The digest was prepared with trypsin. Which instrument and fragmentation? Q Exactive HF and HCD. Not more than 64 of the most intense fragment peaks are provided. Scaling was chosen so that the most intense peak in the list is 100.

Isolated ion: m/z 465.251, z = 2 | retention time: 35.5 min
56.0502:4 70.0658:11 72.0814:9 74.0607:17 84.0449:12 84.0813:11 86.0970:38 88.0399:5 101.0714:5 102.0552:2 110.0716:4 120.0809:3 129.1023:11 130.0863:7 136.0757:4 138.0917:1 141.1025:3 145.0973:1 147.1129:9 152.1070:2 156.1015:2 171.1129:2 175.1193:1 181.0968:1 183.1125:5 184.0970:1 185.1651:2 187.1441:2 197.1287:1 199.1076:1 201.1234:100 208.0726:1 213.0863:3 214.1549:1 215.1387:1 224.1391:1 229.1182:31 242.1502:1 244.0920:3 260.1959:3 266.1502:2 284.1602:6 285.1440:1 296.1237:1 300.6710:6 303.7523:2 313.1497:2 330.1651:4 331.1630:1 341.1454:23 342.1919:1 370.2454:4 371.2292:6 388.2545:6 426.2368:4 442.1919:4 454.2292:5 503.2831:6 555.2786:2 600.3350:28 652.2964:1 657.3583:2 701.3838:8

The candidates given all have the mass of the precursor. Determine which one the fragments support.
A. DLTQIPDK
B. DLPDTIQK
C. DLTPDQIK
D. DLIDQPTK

DLTPDQIK, option C.

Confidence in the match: almost certain, 99%
Peaks accounted for: 70.07 Imm-P; 74.06 Imm-T; 84.04 Imm-Q-NH3; 84.08 Imm-K-NH3; 86.10 Imm-L/I; 88.04 a1; 101.07 Imm-Q; 129.10 y1-H2O; 130.09 y1-NH3; 147.11 y1; 171.11 int. TP-CO; 181.10 int. TP-H2O; 187.14 int. LT-CO; 197.13 int. LT-H2O; 199.11 int. TP; 201.12 a2; 213.09 int. PD; 214.15 int. QI-CO; 215.14 int. LT; 229.12 b2; 242.15 int. QI; 244.09 int. DQ; 260.20 y2; 300.67 y5++; 330.17 b3; 341.15 int. PDQ; 342.19 y6-H2O++; 370.25 y3-H2O; 371.23 y3-NH3; 388.25 y3; 442.19 int. TPDQ; 454.23 int. PDQI; 503.28 y4; 600.34 y5; 652.30 b6-H2O; 701.38 y6